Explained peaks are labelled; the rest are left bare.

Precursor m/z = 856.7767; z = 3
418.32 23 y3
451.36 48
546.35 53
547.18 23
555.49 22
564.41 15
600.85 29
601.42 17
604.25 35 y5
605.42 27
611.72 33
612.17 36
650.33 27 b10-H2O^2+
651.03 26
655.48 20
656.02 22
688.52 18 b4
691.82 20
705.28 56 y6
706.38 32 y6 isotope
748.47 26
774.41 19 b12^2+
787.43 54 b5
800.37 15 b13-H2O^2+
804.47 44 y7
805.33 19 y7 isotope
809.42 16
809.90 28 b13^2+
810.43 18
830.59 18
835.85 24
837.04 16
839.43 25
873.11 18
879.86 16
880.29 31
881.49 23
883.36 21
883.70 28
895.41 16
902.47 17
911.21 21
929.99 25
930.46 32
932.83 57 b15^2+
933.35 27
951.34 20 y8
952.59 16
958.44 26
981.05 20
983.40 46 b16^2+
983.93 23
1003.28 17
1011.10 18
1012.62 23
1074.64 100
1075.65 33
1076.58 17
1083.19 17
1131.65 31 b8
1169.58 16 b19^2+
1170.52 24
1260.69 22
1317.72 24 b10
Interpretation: (tmtpro)-GVQVVAC(cam)LSVNDAFVTGEWGR - 0.99
Molecular formula: C107[13C]7H179N29[15N]2O34S
Calculated monoisotopic mass: 2567.3127 Da
Mass error: -1.7 ppm
Taxon: Homo sapiens
Neutral mass: 2567.308 Da

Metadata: Sample source (organism): Homo sapiens. Sample conditions: material: cultured cells; mixed conditions: mesothelioma patient-derived cell lines 7T, 8T, 13T and healthy primary control cells. The peptides result from digestion with trypsin. Instrument used: Orbitrap Fusion Lumos. Fragmentation used: CID. Expect fragment mass errors of up to 0.5 m/z.